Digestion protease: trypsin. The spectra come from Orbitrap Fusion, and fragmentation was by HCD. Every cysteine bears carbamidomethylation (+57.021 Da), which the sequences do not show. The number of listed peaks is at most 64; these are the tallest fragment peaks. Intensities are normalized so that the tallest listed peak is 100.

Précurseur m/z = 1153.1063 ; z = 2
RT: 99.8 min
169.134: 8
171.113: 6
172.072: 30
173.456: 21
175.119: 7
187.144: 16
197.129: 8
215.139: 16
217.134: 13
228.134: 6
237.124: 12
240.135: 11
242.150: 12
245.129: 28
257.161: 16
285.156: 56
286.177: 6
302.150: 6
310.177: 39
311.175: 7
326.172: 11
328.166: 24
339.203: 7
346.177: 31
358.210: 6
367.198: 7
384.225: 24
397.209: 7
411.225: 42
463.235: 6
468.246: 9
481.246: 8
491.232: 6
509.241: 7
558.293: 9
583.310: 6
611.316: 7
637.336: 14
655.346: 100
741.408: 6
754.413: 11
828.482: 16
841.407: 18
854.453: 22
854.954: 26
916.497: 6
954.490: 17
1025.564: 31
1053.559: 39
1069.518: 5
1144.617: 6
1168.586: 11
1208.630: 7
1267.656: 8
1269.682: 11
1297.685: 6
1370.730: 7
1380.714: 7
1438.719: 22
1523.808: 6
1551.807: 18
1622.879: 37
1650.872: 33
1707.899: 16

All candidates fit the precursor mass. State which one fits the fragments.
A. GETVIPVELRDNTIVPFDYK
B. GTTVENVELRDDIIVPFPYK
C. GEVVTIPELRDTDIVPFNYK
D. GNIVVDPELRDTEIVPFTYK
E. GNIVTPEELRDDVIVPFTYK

GNIVVDPELRDTEIVPFTYK (D). Counting the matched b and y ions gives 2 for A, 1 for B, 1 for C, 15 for D and 11 for E.

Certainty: 99%
Peak labels: 310.177 -> y2+, 411.225 -> y3+, 558.293 -> y4+, 655.346 -> y5+, 754.413 -> y6+, 741.408 -> y12++, 1707.899 -> y14+, 854.453 -> y14++, 172.072 -> b2+, 285.156 -> b3+, 384.225 -> b4+, 1208.630 -> b11+, 1438.719 -> b13+, 1551.807 -> b14+, 1650.872 -> b15+, 637.336 -> y5-H2O+, 367.198 -> b4-NH3+, 257.161 -> a3+, 1523.808 -> a14+, 1622.879 -> a15+, 169.134 -> VP-CO internal, 197.129 -> VP internal, 217.134 -> PF-CO internal, 228.134 -> NI internal, 245.129 -> PF internal, 328.166 -> PFT-H2O internal, 346.177 -> PFT internal, 509.241 -> PFTY internal, 611.316 -> PELRD internal, 854.954 -> y14++ 13C